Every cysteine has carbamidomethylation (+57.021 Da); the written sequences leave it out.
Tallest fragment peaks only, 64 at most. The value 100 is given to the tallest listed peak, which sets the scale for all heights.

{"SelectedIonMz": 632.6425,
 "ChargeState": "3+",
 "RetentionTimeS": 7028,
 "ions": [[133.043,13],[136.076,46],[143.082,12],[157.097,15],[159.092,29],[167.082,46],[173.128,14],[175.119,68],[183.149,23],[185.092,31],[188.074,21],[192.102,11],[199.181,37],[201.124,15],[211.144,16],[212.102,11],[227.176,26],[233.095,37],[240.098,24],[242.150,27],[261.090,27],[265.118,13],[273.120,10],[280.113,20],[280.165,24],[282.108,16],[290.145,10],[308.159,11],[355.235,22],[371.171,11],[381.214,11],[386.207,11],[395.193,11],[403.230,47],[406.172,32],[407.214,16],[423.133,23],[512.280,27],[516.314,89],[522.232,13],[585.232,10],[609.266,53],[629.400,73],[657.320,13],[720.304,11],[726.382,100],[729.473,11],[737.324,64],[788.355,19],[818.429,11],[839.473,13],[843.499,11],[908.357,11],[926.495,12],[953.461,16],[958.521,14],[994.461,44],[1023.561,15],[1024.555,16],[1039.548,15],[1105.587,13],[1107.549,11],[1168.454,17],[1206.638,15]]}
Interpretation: MEWDKTFDDVIILDR
Est. probability: 99%
Modified residues: none; Elemental formula: C85H130N20O27S; Precursor mass error: -4.1 ppm; Cleavages seen: 11 of 14; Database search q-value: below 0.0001; Order taken from the database: M1-E2, W3-K5
Peak assignments:
y1+ +R 175.119
y2+ +D 290.145
y3+ +L 403.230
y4+ +I 516.314
y5+ +I 629.400
y7+ +DV 843.499
y8+ +D 958.521
y9+ +F 1105.587
y10+ +T 1206.638
y13++ +WDK 818.429
b2+ +ME 261.090
b9+ 1168.454
y2-NH3+ 273.120
y3-NH3+ 386.207
a2+ 233.095
imm. W 159.092

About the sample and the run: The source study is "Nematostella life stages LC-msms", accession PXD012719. Species of origin: Nematostella vectensis. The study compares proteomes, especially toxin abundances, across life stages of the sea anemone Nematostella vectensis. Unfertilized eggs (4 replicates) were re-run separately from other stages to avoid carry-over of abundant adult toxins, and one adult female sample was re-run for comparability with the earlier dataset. The digestion used trypsin. Acquisition: HCD on Q Exactive.